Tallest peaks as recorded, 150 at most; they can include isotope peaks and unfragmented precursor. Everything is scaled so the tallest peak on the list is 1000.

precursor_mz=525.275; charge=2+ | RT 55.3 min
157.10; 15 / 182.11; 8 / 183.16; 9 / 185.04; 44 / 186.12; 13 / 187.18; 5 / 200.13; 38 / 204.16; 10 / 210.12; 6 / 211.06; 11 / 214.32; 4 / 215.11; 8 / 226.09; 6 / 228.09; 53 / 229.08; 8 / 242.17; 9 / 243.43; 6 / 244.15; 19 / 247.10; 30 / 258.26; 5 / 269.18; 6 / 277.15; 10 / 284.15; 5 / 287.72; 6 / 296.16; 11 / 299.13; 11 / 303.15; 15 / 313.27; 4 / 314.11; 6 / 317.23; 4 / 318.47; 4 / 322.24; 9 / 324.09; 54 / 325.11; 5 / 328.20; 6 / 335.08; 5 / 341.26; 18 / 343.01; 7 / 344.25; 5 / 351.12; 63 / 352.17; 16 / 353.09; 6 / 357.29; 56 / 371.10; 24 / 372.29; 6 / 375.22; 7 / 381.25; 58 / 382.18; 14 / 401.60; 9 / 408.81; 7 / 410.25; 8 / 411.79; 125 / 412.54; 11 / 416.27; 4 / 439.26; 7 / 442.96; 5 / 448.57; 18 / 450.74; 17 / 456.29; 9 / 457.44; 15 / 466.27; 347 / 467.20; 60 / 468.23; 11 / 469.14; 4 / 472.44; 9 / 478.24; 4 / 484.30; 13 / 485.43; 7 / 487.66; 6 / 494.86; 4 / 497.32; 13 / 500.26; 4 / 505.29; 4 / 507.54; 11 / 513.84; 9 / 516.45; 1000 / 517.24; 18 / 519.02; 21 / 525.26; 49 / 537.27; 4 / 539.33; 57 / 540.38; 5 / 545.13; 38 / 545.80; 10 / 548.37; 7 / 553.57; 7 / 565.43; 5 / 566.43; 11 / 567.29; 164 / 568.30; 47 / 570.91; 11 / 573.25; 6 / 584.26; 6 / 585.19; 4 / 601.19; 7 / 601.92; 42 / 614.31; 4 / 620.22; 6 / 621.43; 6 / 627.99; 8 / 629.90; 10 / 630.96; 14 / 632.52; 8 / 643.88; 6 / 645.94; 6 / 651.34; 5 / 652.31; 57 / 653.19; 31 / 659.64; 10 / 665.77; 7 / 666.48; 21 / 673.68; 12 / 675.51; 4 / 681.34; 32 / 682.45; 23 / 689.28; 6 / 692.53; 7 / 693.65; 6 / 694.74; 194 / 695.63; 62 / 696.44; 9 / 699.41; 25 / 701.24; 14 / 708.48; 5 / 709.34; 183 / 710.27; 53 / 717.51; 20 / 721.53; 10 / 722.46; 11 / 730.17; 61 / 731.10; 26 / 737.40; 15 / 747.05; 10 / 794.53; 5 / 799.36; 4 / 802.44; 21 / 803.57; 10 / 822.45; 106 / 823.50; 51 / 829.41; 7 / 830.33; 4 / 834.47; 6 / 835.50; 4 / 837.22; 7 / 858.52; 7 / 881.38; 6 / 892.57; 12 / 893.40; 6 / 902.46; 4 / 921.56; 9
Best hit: QVLGWDFGK (very strong, 99%)
Molecular formula: C50H72N12O13
Monoisotopic mass: 1048.5342 Da
Share of listed intensity explained: 59%
Cleavages seen: 5 of 8
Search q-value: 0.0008
Observed mass: 1048.535 Da
Stretches of unproven order: Q1-V2, F7-K9
Annotated peaks: 200.13 is a2; 228.09 is b2; 351.12 is y3; 352.17 is y3+i; 381.25 is b4-NH3; 382.18 is b4-NH3+i; 411.79 is y7(2+); 466.27 is y4; 467.20 is y4+i; 516.45 is precursor-H2O(2+); 567.29 is b5-NH3; 568.30 is b5-NH3+i; 652.31 is y5; 653.19 is y5+i; 681.34 is b6-H2O; 699.41 is b6; 709.34 is y6; 710.27 is y6+i; 822.45 is y7; 823.50 is y7+i

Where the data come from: The sample derives from Cutibacterium granulosum DSM 20700. Proteolytic enzyme: trypsin. Note that the data were acquired on Orbitrap Fusion Lumos with CID fragmentation. The fragment scans are low resolution (about ±0.5 m/z).